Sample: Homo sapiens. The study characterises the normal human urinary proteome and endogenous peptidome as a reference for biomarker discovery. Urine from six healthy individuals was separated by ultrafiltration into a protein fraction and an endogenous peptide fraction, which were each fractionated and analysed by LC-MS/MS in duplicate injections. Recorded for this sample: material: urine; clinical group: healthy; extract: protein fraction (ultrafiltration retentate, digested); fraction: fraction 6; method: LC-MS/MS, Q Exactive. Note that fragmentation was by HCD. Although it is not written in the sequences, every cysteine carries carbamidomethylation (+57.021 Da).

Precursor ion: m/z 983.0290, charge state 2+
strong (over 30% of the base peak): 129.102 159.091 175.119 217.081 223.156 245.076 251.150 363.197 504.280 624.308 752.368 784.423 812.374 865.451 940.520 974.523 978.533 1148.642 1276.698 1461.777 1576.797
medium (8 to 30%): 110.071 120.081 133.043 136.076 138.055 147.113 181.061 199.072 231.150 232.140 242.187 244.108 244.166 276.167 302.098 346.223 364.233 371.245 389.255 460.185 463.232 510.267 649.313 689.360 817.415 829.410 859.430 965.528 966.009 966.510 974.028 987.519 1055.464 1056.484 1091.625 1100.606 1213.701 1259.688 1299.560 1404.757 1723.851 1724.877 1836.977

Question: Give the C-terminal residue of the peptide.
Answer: Arginine, i.e. R.

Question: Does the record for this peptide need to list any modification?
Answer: Yes. What should be reported: deamidation on N4.

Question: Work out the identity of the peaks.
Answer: {"y13": 1461.777, "y8": 978.533, "b4": 504.280, "y10": 1148.642, "y7": 865.451, "y6": 752.368, "precursor-17(2+)": 974.523, "y11": 1276.698, "y5": 624.308, "y1": 175.119, "y14": 1576.797, "y3": 363.197, "b9": 987.519, "precursor-18(2+)": 974.028, "y15": 1723.851, "b3": 389.255, "imm F": 120.081, "b3-18": 371.245, "b7": 817.415, "y9": 1091.625, "b10": 1100.606, "b6": 689.360, "y4": 510.267, "b2": 242.187, "y12": 1404.757, "y2": 276.167, "b11": 1213.701, "y11-17": 1259.688, "y16": 1836.977}

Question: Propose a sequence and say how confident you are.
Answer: KLFN[Deamidated]GQQGIIIQNFSTR (0.99)

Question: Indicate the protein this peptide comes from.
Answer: Neuronal growth regulator 1 (NEGR1, Q7Z3B1), residues 263 to 279.